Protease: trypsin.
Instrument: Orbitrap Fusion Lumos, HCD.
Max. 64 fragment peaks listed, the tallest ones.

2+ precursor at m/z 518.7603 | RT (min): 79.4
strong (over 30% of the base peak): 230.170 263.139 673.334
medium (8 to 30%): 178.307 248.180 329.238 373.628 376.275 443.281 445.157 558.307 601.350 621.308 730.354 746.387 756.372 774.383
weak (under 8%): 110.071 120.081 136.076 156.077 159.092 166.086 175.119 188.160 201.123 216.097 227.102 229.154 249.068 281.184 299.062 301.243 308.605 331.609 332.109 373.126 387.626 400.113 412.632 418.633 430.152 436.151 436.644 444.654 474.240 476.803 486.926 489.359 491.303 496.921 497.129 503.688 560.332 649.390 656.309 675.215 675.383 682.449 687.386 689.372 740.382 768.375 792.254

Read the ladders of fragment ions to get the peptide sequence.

Given a precursor m/z of 518.7603 and a charge of 2+, the neutral mass equals 1035.506 Da.

Stepping through the b ions from the N-terminus, beginning from a proton (1.007):
b1 329.238: +328.231 = V with the terminal +229.16
b2 443.281: +114.043 = N
b3 558.307: +115.026 = D
b4 673.334: +115.027 = D
b5 774.383: +101.049 = T
From the end of the b ladder to the whole peptide (MH+, less water): 244.12 = a gap that could be F + P, or L/I + M

These steps get as far as [TMT6plex]-VNDDT[gap 244.12], leaving the gaps open.

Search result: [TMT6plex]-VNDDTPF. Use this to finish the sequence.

PF weighs 244.121, for the gap of 244.12.
Whole peptide: calculated 1035.508 Da, measured 1035.506.

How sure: 98%
Matched peaks:
m/z 120.081: immonium F
m/z 166.086: y1
m/z 230.170: cleaved tag
m/z 263.139: y2
m/z 301.243: a1
m/z 329.238: b1
m/z 332.109: int. DDT
m/z 443.281: b2
m/z 558.307: b3
m/z 656.309: b4-NH3
m/z 673.334: b4
m/z 746.387: a5
m/z 756.372: b5-H2O
m/z 774.383: b5